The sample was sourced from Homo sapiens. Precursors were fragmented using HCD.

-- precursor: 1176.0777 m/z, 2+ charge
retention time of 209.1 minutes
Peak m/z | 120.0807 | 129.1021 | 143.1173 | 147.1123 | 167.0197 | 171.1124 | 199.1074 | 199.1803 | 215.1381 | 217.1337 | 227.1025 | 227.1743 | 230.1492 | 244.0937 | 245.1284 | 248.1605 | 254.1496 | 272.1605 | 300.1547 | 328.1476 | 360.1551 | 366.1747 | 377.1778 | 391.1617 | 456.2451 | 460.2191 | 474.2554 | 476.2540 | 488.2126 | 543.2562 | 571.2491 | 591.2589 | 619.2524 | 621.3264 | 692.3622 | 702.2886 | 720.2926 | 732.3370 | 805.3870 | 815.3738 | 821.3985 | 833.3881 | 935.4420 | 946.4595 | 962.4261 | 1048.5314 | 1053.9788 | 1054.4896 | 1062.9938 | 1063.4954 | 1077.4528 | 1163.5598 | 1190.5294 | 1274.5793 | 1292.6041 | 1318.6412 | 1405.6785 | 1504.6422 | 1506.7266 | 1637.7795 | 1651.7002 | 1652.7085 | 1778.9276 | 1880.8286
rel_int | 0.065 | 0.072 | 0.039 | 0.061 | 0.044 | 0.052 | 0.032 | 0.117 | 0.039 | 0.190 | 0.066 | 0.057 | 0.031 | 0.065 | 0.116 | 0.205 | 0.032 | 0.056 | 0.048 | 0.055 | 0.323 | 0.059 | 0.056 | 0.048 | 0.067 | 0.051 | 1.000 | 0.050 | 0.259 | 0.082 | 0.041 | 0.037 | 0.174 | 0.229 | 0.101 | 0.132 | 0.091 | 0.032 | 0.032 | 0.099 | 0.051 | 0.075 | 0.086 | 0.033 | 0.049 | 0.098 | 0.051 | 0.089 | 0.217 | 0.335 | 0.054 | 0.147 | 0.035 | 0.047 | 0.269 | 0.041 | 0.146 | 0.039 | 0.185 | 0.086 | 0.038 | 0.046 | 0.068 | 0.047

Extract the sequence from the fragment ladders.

The uncharged mass of the precursor at m/z 1176.0777 (2+) is 2350.141 Da.

For the y series, read from the C-terminus and start from water plus a proton (19.018):
y1 147.1123: +128.0945 = K
y2 248.1605: +101.0482 = T
y4 474.2554: +226.0949 = a gap that may be E + P (this step gives no order)
y5 621.3264: +147.0710 = F
y6 692.3622: +71.0358 = A
y7 821.3985: +129.0363 = E
y8 935.4420: +114.0435 = N
y9 1048.5314: +113.0894 = L/I
y10 1163.5598: +115.0284 = D
y11 1292.6041: +129.0443 = E
y12 1405.6785: +113.0744 = L/I
y13 1506.7266: +101.0481 = T
y14 1637.7795: +131.0529 = M
The gap from the last y ion to the whole peptide (MH+) is 713.37, which corresponds to a gap of unknown composition

We read the b series from the N-terminus, starting from a proton (1.007):
b2 227.1743: +226.1670 = a gap consistent with L/I + L/I
b(n) 946.4595: +719.2852 = a gap of unknown composition

The complement of y 1637.7795 lies 487.20 from b 227.1743: a gap of unknown composition

Putting the steps together: {226.1670}{487.20}MTLEDLNEAF{226.0949}TK. This is not a full sequence. Mass does not tell L from I, so L stands for either.

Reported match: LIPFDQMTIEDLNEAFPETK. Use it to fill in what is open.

- LI: calculated 226.168, observed 226.1670
- PFDQ: calculated 487.207, observed 487.20
- PE: calculated 226.095, observed 226.0949
The whole peptide comes to 2350.140 Da, against 2350.141 measured.

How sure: very high, 99%
Assignments:
Imm-F	120.0807
y1-H2O	129.1021
y1	147.1123
int PE-CO	199.1074
a2	199.1803
int TI	215.1381
int PF-CO	217.1337
int PE	227.1025
b2	227.1743
y2-H2O	230.1492
int DQ	244.0937
int PF	245.1284
y2	248.1605
int PET	328.1476
int PFD	360.1551
int FDQ	391.1617
y4-H2O	456.2451
y4	474.2554
int PFDQ	488.2126
int PFDQM	619.2524
y5	621.3264
y6	692.3622
y7	821.3985
y8	935.4420
b8	946.4595
y9	1048.5314
y18-H2O++	1053.9788
y18-NH3++	1054.4896
y18++	1062.9938
y18++ isotope	1063.4954
y10	1163.5598
y11-H2O	1274.5793
y11	1292.6041
y12	1405.6785
y13	1506.7266
y14	1637.7795
y16	1880.8286